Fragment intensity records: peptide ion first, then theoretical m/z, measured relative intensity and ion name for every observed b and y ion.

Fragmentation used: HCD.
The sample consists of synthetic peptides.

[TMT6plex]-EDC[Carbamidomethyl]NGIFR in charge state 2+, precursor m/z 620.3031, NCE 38
805.335 | 1000 <b5>
175.119 | 810 <y1>
766.366 | 760 <y6>
474.240 | 600 <b2>
918.419 | 350 <b6>
881.393 | 240 <y7>
359.213 | 190 <b1>
634.270 | 170 <b3>
748.313 | 150 <b4>
322.187 | 130 <y2>
492.293 | 130 <y4>
1065.487 | 130 <b7>
606.336 | 60 <y5>

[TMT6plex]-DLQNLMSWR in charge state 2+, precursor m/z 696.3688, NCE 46
700.383 | 1000 <b4>
345.197 | 990 <b1>
175.119 | 740 <y1>
586.340 | 710 <b3>
458.281 | 520 <b2>
813.467 | 240 <b5>
1047.540 | 210 <y8>
361.198 | 130 <y2>
448.230 | 90 <y3>
579.271 | 70 <y4>
806.398 | 70 <y6>
692.355 | 50 <y5>
934.456 | 30 <y7>
944.507 | 30 <b6>

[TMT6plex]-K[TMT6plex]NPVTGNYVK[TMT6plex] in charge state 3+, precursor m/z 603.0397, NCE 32
449.300 | 1000 <b4 2+>
910.520 | 690 <y6>
499.824 | 480 <b5 2+>
585.356 | 410 <b7 2+>
376.276 | 390 <y1>
666.887 | 370 <b8 2+>
351.239 | 350 <b2 2+>
475.344 | 320 <y2>
809.472 | 300 <y5>
399.766 | 210 <b3 2+>
638.407 | 210 <y3>
716.422 | 200 <b9 2+>
528.334 | 160 <b6 2+>
701.471 | 130 <b2>
1106.641 | 130 <y8>
752.450 | 110 <y4>
294.218 | 80 <b1 2+>
587.428 | 70 <b1>
553.824 | 50 <y8 2+>
897.592 | 50 <b4>
1009.588 | 50 <y7>
1220.684 | 40 <y9>

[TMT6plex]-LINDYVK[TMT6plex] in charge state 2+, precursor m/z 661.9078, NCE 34
685.408 | 1000 <b4>
638.407 | 940 <y3>
343.254 | 780 <b1>
376.276 | 610 <y1>
980.561 | 540 <y6>
867.477 | 510 <y5>
456.338 | 450 <b2>
947.540 | 310 <b6>
848.472 | 290 <b5>
475.344 | 230 <y2>
570.381 | 190 <b3>
753.434 | 190 <y4>